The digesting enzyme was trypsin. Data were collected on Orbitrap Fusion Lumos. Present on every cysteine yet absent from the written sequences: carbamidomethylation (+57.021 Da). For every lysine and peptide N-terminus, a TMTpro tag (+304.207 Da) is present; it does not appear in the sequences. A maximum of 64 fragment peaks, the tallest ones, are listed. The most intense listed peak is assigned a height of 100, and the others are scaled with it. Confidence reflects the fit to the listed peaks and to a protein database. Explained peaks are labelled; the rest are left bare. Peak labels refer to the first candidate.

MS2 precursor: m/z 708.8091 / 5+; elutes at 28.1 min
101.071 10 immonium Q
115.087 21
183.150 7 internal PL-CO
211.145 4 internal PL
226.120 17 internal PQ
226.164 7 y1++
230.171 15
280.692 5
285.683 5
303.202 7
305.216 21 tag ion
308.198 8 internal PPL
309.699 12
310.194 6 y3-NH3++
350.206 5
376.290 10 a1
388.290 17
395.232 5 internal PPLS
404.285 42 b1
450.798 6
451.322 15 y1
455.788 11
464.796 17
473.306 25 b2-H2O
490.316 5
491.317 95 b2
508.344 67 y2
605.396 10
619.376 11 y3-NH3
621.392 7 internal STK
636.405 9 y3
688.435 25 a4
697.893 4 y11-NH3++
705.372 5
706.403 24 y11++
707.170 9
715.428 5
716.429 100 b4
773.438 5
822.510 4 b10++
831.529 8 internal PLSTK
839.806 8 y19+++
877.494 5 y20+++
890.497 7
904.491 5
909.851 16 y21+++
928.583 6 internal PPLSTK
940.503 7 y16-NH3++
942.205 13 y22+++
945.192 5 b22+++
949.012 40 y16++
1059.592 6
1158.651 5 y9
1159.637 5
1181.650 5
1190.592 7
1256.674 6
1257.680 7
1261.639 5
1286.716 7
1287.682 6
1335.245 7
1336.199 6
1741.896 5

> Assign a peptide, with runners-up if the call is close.
VSPQPPLSTKPSTAEPRPPAGEAQGK, 0.99

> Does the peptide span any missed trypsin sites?
No, none.

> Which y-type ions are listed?
y1, y2, y3, y9, y11, y16, y19, y20, y21 and y22.

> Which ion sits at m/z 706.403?
The peak at m/z 706.403 comes from y11++, that is, the last 11 residues (PRPPAGEAQGK), charge 2+.